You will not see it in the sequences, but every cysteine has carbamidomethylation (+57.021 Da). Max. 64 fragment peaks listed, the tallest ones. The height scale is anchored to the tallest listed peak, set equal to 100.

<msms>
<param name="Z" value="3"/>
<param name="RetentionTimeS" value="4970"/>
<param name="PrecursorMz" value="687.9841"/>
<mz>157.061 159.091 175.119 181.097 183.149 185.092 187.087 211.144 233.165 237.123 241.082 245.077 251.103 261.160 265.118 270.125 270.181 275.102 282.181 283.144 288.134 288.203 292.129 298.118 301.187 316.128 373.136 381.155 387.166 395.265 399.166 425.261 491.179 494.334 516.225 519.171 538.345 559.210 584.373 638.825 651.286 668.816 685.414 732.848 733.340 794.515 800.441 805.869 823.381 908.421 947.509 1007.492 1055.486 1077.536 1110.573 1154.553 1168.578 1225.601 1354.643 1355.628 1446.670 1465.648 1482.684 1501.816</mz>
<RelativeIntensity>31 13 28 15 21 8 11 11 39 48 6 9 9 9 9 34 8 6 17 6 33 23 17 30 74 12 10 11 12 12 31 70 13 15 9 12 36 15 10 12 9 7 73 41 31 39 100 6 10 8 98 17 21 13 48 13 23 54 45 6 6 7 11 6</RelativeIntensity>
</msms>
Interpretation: EWTYQEDYFDFIHLR
ID confidence: 99%
Other contenders: nothing close
Mods: none
Calculated monoisotopic mass: 2060.9268 Da
Error: +1.8 ppm
Matched intensity: 60%
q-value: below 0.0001
From protein: Methyltransferase (SMACR_09788, A0A8S8ZBT3)
Location: 190-204
Protein's organism: Sordaria macrospora
Observed mass: 2060.930 Da
Residues the ladder does not order: E1-W2, Y4-Q5
Fragment matches: 800.441 is y6, 947.509 is y7, 685.414 is y5, 425.261 is y3, 1225.601 is y9, 1110.573 is y8, 237.123 is internal TY-CO, 1354.643 is y10, 732.848 is y11-H2O^2, 538.345 is y4, 288.134 is a2, 399.166 is b3-H2O, 733.340 is y11-NH3^2, 298.118 is b2-H2O, 175.119 is y1, 288.203 is y2, 292.129 is internal YQ, 159.091 is imm W, 316.128 is b2, 823.381 is y12^2, 373.136 is internal QED, 265.118 is internal TY, 245.077 is internal ED, 261.160 is y4-NH3^2, 668.816 is y10-H2O^2
Likely co-fragmented peptide: IFGPEMHVSGIVPLALVPGK (3+), giving 301.187 is y3, 584.373 is y6, 794.515 is y8, 1168.578 is b11

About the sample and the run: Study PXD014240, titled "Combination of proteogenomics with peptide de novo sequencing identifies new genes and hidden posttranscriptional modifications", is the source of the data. The sample analysed here came from Sordaria macrospora. Sample conditions: strain: R19027 (wild type); genotype: wild type; genome: PRJNA391581; material: mycelium; time: 7 days; medium: BMM liquid medium; method: trypsin digestion, pH 8. The sample was digested using trypsin.